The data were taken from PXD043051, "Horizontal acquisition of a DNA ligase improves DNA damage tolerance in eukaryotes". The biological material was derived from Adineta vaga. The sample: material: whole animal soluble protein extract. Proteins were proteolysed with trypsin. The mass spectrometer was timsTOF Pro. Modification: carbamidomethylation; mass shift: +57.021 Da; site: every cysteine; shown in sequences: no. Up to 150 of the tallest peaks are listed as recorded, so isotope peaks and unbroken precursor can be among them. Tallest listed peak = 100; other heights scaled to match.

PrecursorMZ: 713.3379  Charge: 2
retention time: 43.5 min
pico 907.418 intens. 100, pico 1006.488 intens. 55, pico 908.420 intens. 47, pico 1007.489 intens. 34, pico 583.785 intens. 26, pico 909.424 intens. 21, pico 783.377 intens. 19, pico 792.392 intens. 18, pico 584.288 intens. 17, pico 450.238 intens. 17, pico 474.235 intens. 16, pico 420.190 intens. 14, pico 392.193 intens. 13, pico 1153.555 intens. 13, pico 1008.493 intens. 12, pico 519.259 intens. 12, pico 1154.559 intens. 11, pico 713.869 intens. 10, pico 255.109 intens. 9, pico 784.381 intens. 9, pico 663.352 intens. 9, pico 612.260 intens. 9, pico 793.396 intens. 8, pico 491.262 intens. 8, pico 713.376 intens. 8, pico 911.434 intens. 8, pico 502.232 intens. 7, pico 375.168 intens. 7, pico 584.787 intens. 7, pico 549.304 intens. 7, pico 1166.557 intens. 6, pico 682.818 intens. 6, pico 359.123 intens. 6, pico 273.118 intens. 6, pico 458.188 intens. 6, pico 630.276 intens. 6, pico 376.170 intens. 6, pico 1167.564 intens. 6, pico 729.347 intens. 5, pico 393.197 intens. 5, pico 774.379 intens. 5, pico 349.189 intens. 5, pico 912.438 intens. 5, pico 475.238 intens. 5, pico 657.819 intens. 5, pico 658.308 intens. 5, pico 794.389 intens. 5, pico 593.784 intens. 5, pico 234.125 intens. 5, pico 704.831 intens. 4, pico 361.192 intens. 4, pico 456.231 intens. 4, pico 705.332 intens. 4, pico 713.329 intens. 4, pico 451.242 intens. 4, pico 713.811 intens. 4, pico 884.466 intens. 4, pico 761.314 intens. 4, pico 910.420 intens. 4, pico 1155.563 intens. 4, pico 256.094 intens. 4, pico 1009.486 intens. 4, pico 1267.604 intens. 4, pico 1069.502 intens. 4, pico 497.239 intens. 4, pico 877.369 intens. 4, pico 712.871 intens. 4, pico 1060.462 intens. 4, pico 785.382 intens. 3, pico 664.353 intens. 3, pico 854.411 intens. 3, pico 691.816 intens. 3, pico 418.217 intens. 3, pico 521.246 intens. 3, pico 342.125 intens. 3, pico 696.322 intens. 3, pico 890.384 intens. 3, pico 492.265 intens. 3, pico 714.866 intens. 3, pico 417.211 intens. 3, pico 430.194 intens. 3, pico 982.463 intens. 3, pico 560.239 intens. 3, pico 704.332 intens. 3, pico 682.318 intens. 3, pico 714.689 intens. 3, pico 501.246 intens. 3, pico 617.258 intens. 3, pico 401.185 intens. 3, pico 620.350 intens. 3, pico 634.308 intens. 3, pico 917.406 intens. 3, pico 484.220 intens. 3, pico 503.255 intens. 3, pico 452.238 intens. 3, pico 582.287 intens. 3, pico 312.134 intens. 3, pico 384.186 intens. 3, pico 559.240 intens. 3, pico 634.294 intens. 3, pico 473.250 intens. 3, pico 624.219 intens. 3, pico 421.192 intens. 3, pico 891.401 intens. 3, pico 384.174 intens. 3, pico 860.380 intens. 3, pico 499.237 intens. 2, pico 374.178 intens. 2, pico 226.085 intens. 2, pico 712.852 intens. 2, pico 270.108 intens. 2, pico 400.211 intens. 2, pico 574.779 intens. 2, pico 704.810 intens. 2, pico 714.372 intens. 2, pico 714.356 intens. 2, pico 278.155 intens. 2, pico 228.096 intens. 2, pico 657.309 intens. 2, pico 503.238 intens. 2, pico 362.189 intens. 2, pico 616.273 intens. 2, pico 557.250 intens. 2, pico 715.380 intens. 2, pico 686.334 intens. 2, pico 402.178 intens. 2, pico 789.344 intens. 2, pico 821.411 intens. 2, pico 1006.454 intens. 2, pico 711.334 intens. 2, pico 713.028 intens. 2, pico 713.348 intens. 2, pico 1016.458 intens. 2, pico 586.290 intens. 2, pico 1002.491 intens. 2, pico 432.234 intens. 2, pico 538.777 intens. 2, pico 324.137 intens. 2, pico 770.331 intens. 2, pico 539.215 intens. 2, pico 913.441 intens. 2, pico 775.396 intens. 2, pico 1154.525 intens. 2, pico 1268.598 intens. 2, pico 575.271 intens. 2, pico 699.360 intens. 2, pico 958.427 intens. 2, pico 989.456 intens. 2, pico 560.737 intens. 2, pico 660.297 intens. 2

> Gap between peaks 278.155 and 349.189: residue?
A gap of 71.034 fits alanine (A), residue mass 71.037.

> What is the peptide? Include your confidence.
GTNFVDENVTAMK
Confidence: confident, 99%

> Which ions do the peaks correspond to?
y2 = 278.155, y3 = 349.189, y4 = 450.238, y5 = 549.304, y6 = 663.352, y7 = 792.392, y8 = 907.418, y9 = 1006.488, y10 = 1153.555, y11 = 1267.604, y11 2+ = 634.308, b3 = 273.118, b4 = 420.190, b5 = 519.259, b6 = 634.294, b8 = 877.369, y4-H2O = 432.234, y7-H2O = 774.379, y8-NH3 = 890.384, y9-NH3 = 989.456, b3-H2O = 255.109, b3-NH3 = 256.094, b4-H2O = 402.178, b5-H2O = 501.246, b5-NH3 = 502.232, b6-H2O = 616.273, b6-NH3 = 617.258, b9-H2O = 958.427, b10-NH3 = 1060.462, a4 = 392.193, a5 = 491.262, parent-H2O 2+ = 704.332, parent-NH3 2+ = 704.831, internal DEN = 359.123, internal VDEN = 458.188, a4 M+1 = 393.197, b4 M+1 = 421.192, y4 M+1 = 451.242, a5 M+1 = 492.265, b5-NH3 M+1 = 503.238, y6 M+1 = 664.353, parent-NH3 2+ M+1 = 705.332, y7 M+1 = 793.396, y8 M+1 = 908.420, y8 M+2 = 909.424, y8 M+3 = 910.420, y9 M+1 = 1007.489, y9 M+2 = 1008.493, y10 M+1 = 1154.559, y10 M+2 = 1155.563, y11 M+1 = 1268.598

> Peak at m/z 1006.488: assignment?
The peak at m/z 1006.488 is y9: the last 9 residues (VDENVTAMK), charge 1+.

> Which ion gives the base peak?
The peak at m/z 907.418 comes from y8, that is, the last 8 residues (DENVTAMK), charge 1+.

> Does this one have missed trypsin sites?
It has none.